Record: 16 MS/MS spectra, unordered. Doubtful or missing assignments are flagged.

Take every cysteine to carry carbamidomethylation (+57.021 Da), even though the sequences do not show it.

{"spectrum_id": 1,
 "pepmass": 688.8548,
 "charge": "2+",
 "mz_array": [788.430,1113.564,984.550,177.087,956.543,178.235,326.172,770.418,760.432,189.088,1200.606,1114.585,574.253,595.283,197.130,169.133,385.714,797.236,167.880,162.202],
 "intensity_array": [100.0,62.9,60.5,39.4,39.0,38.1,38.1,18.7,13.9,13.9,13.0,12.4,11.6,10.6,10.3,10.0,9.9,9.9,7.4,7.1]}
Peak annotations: 177.09: y2+ +TG, 788.43: b8+, 984.55: b10+ +PV, 1200.61: b12+ +ES, 770.42: b8-H2O+, 385.71: b8-H2O++, 760.43: a8+, 169.13: int(PV-CO), 189.09: int(ST), 197.13: int(PV), 326.17: int(PVE)
Shortlist:
1) ARSGITTTPVESTG, 0.60
Neutral mass: 1375.695 Da

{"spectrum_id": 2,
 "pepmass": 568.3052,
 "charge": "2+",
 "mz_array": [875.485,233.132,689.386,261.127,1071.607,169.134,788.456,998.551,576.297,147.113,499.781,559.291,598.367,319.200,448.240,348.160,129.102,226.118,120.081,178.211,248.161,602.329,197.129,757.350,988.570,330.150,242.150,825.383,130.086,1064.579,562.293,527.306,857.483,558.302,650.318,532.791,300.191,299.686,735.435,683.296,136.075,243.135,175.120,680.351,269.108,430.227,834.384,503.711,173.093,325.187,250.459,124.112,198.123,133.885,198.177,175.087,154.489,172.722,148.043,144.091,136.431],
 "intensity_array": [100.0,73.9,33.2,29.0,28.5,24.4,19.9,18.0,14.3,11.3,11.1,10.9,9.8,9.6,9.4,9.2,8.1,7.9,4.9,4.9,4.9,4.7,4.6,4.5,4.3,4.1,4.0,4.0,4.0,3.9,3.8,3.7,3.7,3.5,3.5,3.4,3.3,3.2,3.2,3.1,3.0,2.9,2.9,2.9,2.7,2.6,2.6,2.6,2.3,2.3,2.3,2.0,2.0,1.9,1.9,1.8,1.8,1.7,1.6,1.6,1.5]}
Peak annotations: 147.11: y1+ +K, 248.16: y2+ +T, 319.20: y3+ +A, 448.24: y4+ +E, 576.30: y5+ +Q, 689.39: y6+ +L, 788.46: y7+ +V, 875.49: y8+ +S, 988.57: y9+ +L, 261.13: b2+ +M[Oxidation]L, 348.16: b3+ +S, 129.10: y1-H2O+, 130.09: y1-NH3+, 430.23: y4-H2O+, 857.48: y8-H2O+, 197.13: b2-CH4SO+, 330.15: b3-H2O+, 233.13: a2+, 173.09: int(AT), 242.15: int(LQ), 300.19: int(LSV)
Shortlist:
1) M[Oxidation]LSVLQEATK, 0.99
Modified residues: oxidation on M1 | Theoretical neutral mass: 1134.5955 Da | Neutral mass: 1134.596 Da

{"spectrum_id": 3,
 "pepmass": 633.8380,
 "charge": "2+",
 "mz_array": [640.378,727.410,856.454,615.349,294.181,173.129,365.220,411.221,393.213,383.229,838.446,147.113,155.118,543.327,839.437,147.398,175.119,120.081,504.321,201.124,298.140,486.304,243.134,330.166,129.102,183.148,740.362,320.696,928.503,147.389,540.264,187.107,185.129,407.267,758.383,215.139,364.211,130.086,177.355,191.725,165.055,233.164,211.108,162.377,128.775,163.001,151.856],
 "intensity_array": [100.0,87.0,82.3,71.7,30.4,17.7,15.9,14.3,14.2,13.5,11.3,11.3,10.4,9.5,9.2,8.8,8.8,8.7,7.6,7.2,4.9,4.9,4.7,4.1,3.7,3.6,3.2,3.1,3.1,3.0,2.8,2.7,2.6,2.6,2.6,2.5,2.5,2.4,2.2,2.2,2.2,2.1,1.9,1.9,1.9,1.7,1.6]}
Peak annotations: 175.12: y1+ +R, 486.30: y4+ +PTL, 543.33: y5+ +G, 640.38: y6+ +P, 320.70: y6++, 727.41: y7+ +S, 364.21: y7++, 856.45: y8+ +E, 211.11: b2+ +[Gln->pyro-Glu]-QV, 298.14: b3+ +S, 411.22: b4+ +I, 540.26: b5+ +E, 838.45: y8-H2O+, 393.21: b4-H2O+, 383.23: a4+, 173.13: int(SI-CO), 187.11: int(VS), 201.12: int(SI), 215.14: int(TL), 243.13: int(IE), 330.17: int(SIE)
Shortlist:
1) [Gln->pyro-Glu]-QVSIESPGPTLR, 0.99
Modified residues: cyclisation to pyroglutamate on the N-terminus | Theoretical neutral mass: 1265.6616 Da | Neutral mass: 1265.661 Da

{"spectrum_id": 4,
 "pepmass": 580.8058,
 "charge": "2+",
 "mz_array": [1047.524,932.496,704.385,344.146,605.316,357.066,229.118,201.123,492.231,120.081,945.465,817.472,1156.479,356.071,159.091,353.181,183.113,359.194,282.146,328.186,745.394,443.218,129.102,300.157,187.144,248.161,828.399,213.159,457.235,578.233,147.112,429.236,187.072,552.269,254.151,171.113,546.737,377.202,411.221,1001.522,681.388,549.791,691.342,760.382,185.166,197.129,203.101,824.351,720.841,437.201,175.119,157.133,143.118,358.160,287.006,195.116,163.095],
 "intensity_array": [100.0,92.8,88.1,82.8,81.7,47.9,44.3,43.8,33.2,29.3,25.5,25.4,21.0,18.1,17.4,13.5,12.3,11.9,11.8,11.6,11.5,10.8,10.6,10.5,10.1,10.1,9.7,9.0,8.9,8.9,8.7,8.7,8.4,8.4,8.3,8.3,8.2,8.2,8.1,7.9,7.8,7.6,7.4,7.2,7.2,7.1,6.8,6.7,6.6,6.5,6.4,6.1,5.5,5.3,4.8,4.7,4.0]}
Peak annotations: 147.11: y1+ +K, 248.16: y2+ +T, 377.20: y3+ +E, 492.23: y4+ +D, 605.32: y5+ +L, 704.39: y6+ +V, 817.47: y7+ +L, 932.50: y8+ +D, 1047.52: y9+ +D, 229.12: b2+ +ID, 344.15: b3+ +D, 457.24: b4+ +L, 129.10: y1-H2O+, 359.19: y3-H2O+, 201.12: a2+, 429.24: a4+, 185.17: int(LV-CO), 213.16: int(LV), 328.19: int(DLV), 358.16: int(LDE), 443.22: int(DDLV)
Shortlist:
1) IDDLVLDETK, 0.99
Modified residues: none | Theoretical neutral mass: 1159.5972 Da | Neutral mass: 1159.597 Da

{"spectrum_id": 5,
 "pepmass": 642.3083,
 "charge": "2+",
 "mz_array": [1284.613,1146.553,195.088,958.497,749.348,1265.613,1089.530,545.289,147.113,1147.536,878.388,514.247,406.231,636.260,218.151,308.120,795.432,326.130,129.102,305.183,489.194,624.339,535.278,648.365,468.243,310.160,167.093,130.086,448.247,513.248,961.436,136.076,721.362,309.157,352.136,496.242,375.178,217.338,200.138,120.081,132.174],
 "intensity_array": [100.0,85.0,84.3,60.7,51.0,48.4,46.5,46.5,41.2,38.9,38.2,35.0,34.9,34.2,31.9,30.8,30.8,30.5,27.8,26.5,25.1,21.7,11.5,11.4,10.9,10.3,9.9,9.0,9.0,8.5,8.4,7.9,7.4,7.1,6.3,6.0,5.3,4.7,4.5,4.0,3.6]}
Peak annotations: 147.11: y1+ +K, 218.15: y2+ +A, 305.18: y3+ +S, 406.23: y4+ +T, 535.28: y5+ +E, 648.37: y6+ +L, 795.43: y7+ +F, 958.50: y8+ +Y, 1089.53: y9+ +M, 1146.55: y10+ +G, 195.09: b2+ +HG, 326.13: b3+ +M, 489.19: b4+ +Y, 636.26: b5+ +F, 749.35: b6+ +L, 375.18: b6++, 878.39: b7+ +E, 129.10: y1-H2O+, 130.09: y1-NH3+, 200.14: y2-H2O+, 308.12: b3-H2O+, 961.44: b8-H2O+, 167.09: a2+, 352.14: int(GMY), 120.08: imm. F, 136.08: imm. Y
Shortlist:
1) HGMYFLETSAK, 0.99
Modified residues: none | Theoretical neutral mass: 1282.6016 Da | Neutral mass: 1282.602 Da

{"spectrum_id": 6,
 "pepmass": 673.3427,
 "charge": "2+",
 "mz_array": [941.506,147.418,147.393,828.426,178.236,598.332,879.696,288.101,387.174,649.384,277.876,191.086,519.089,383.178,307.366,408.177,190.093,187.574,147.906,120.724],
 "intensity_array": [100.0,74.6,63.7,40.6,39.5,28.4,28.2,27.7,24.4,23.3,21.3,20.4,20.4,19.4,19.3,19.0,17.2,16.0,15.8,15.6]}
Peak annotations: 598.33: y5+, 828.43: y7+ +TE, 941.51: y8+ +I, 288.10: b3-H2O+, 387.17: b4-H2O+, 191.09: a2+
Shortlist:
1) MSSVITEHDAKK, 0.90
Modified residues: none | Theoretical neutral mass: 1344.6708 Da | Neutral mass: 1344.671 Da

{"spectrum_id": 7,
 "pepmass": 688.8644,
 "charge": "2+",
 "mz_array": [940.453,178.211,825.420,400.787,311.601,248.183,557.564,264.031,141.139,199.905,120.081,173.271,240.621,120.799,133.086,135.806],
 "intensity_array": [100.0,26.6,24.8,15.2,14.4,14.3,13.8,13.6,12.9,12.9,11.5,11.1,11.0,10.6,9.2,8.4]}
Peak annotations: 825.42: y6+, 940.45: y7+ +D, 120.08: imm. F
Shortlist:
1) [Gln->pyro-Glu]-QVLLDFENLFR, 0.60
Neutral mass: 1375.714 Da

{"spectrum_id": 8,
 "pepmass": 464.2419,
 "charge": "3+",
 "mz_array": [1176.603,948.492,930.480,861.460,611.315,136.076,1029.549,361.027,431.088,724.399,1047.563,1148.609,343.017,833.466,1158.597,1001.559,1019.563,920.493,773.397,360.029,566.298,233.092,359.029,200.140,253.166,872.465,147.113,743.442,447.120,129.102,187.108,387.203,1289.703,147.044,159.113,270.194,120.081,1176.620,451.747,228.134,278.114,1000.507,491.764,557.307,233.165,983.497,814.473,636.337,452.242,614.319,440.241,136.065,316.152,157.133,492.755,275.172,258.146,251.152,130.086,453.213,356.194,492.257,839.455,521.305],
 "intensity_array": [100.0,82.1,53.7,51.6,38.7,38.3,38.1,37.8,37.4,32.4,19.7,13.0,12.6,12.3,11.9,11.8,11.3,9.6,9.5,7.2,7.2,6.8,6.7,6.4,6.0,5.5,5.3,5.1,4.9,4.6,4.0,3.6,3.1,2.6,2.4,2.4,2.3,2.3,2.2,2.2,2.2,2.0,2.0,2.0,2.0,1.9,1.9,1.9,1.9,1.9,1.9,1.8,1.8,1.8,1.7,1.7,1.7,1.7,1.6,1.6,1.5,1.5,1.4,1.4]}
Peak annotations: 147.11: y1+ +K, 275.17: y2+ +Q, 521.31: y4+ +FV, 636.34: y5+ +D, 773.40: y6+ +H, 387.20: y6++, 872.47: y7+ +V, 1000.51: y8+ +Q, 557.31: y9++ +I, 614.32: y10++ +N, 278.11: b2+ +YN, 129.10: y1-H2O+, 130.09: y1-NH3+, 258.15: y2-NH3+, 983.50: y8-NH3+, 491.76: y8-H2O++, 492.26: y8-NH3++, 120.08: imm. F, 136.08: imm. Y, 492.76: y8-NH3++ M+1
Shortlist:
1) YNIQVHDFVQK, 0.90
Modified residues: none | Theoretical neutral mass: 1389.7041 Da | Neutral mass: 1389.704 Da

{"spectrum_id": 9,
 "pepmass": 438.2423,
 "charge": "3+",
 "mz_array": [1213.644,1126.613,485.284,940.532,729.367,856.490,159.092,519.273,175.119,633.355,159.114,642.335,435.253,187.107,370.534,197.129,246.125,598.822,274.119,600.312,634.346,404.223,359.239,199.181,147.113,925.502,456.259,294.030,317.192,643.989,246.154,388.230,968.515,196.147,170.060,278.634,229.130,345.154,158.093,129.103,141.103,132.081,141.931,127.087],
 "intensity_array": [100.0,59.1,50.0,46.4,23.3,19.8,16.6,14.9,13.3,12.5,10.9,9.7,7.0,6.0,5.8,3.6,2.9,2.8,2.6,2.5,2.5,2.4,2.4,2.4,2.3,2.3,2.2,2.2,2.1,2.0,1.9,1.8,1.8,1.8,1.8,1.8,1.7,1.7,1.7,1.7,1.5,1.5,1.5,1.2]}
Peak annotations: 175.12: y1+ +R, 246.15: y2+ +A, 317.19: y3+ +A, 388.23: y4+ +A, 485.28: y5+ +P, 600.31: y6+ +D, 435.25: y8++ +LR, 940.53: y9+ +A, 1126.61: y10+ +W, 1213.64: y11+ +S, 187.11: b2+ +VS, 925.50: b8+, 158.09: y1-NH3+, 229.13: y2-NH3+, 159.11: a2+, 246.13: int(SW-CO), 274.12: int(SW), 345.15: int(SWA), 456.26: int(ALRD), 159.09: imm. W
Shortlist:
1) VSWALRDPAAAR, 0.99
Modified residues: none | Theoretical neutral mass: 1311.7048 Da | Neutral mass: 1311.705 Da

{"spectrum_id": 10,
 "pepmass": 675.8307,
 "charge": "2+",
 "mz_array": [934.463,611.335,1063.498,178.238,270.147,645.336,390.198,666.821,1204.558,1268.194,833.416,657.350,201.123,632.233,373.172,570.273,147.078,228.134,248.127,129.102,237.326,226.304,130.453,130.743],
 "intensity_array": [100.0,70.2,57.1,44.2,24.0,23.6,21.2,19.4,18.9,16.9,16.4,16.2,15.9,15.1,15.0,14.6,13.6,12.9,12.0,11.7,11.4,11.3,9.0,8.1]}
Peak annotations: 645.34: y5+, 833.42: y7+ +TS, 934.46: y8+ +T, 1063.50: y9+ +E, 1204.56: b11+, 129.10: y1-H2O+, 270.15: b3-H2O+, 147.08: a2+, 666.82: prec-H2O++, 201.12: int(SI)
Shortlist:
1) SSIETTSPTYHK, 0.90
Modified residues: none | Theoretical neutral mass: 1349.6463 Da | Neutral mass: 1349.647 Da

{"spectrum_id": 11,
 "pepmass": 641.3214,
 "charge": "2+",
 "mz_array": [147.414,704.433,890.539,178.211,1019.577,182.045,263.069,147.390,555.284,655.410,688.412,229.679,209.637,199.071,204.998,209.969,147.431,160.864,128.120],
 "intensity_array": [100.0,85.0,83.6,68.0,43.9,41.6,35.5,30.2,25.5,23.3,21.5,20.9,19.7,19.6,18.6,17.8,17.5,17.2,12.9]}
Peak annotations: 704.43: y6+, 890.54: y8+ +SV, 1019.58: y9+ +E, 263.07: b2+ +DM[Oxidation], 199.07: b2-CH4SO+
Shortlist:
1) DM[Oxidation]ESVTSQLKK, 0.90
Modified residues: oxidation on M2 | Theoretical neutral mass: 1280.6282 Da | Neutral mass: 1280.628 Da

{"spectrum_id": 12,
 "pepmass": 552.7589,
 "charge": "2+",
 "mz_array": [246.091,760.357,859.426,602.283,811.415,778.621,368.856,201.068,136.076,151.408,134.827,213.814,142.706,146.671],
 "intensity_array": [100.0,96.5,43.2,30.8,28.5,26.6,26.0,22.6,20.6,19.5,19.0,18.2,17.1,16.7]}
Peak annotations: 602.28: y6+, 760.36: y8+ +SA, 859.43: y9+ +V, 246.09: b2+ +MN
Shortlist:
1) MNVSAEGSPGR, 0.90
Modified residues: none | Theoretical neutral mass: 1103.5030 Da | Neutral mass: 1103.503 Da

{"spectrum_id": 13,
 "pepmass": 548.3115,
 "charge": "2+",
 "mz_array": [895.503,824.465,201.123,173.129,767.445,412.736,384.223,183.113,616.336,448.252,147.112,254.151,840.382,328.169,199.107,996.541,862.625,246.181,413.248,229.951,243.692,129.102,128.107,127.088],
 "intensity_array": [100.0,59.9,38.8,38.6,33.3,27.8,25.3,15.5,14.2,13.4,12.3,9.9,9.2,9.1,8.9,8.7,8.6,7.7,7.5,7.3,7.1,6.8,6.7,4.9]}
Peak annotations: 147.11: y1+ +K, 246.18: y2+ +V, 767.45: y7+, 384.22: y7++, 824.47: y8+ +G, 412.74: y8++, 895.50: y9+ +A, 448.25: y9++, 996.54: y10+ +T, 201.12: b2+ +VT, 129.10: y1-H2O+, 183.11: b2-H2O+, 254.15: b3-H2O+, 173.13: a2+
Shortlist:
1) VTAGPSSHLVK, 0.99
Modified residues: none | Theoretical neutral mass: 1094.6084 Da | Neutral mass: 1094.608 Da

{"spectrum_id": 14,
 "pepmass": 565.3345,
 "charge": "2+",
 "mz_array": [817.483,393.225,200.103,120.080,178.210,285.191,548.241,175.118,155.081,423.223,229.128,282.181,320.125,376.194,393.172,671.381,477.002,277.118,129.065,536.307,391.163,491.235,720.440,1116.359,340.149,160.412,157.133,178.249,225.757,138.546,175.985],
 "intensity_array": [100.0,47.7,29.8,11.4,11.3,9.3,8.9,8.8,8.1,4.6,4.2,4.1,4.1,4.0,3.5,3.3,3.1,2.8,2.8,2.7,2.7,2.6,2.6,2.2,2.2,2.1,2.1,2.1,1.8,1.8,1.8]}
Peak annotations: 423.22: y3+ +FEK, 536.31: y4+ +L, 817.48: y7+ +PLA, 129.07: b2+ +GA, 200.10: b3+ +A, 277.12: int(FE), 282.18: int(AIP), 671.38: int(PLALFE), 120.08: imm. F
Shortlist:
1) GAAIPLALFEK, 0.99
Modified residues: none | Theoretical neutral mass: 1128.6543 Da | Neutral mass: 1128.654 Da

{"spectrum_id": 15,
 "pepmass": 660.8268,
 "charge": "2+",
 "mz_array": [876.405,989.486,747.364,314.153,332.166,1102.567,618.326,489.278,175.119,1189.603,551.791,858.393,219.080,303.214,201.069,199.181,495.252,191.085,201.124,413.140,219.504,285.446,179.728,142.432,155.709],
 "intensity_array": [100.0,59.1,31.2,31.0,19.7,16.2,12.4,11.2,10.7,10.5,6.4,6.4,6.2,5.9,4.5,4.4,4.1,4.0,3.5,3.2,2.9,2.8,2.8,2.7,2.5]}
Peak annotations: 175.12: y1+ +R, 303.21: y2+ +K, 489.28: y4+ +GE, 618.33: y5+ +E, 747.36: y6+ +E, 876.41: y7+ +E, 989.49: y8+ +I, 495.25: y8++, 1102.57: y9+ +L, 551.79: y9++, 1189.60: y10+ +S, 219.08: b2+ +MS, 332.17: b3+ +L, 858.39: y7-H2O+, 201.07: b2-H2O+, 314.15: b3-H2O+, 191.09: a2+, 201.12: int(SL)
Shortlist:
1) MSLIEEEGEKR, 0.99
Modified residues: none | Theoretical neutral mass: 1319.6391 Da | Neutral mass: 1319.639 Da

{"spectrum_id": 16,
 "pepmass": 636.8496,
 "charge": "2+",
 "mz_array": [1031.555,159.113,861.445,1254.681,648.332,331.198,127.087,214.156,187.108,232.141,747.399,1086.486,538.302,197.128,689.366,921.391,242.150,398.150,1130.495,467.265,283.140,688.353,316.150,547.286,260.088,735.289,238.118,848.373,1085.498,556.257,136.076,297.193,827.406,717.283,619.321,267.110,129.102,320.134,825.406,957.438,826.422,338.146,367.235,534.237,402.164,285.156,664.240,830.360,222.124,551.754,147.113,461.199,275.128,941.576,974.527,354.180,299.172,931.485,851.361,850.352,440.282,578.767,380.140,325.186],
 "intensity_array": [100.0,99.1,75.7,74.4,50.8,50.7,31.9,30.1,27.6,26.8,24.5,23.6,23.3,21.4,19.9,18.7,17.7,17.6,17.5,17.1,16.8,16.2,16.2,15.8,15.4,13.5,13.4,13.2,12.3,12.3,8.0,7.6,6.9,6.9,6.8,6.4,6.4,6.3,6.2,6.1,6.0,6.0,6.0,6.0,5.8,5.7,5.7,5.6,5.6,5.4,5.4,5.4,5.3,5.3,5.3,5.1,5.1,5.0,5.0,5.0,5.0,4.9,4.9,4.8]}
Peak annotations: 232.14: y2+ +GR, 547.29: y5+ +SID, 648.33: y6+ +T, 747.40: y7+ +V, 861.45: y8+ +N, 974.53: y9+ +L, 1031.56: y10+ +G, 242.15: b2+ +QI, 299.17: b3+ +G, 214.16: a2+, 285.16: int(GLN), 316.15: int(SID)
Shortlist:
1) QIGLNVTSIDGR, 0.99
Modified residues: none | Theoretical neutral mass: 1271.6834 Da | Neutral mass: 1271.685 Da

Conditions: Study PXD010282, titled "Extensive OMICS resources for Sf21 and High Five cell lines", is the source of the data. Species in the dataset: Spodoptera frugiperda and Trichoplusia ni. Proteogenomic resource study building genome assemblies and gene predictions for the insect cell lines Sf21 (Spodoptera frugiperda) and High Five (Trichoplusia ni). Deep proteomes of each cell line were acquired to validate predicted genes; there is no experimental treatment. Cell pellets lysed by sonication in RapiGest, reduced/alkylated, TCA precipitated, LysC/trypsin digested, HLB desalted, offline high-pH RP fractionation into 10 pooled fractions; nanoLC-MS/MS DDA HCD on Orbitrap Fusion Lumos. The digestion used trypsin. Multiply charged fragments may be listed at their singly charged m/z, since the data were charge-deconvoluted.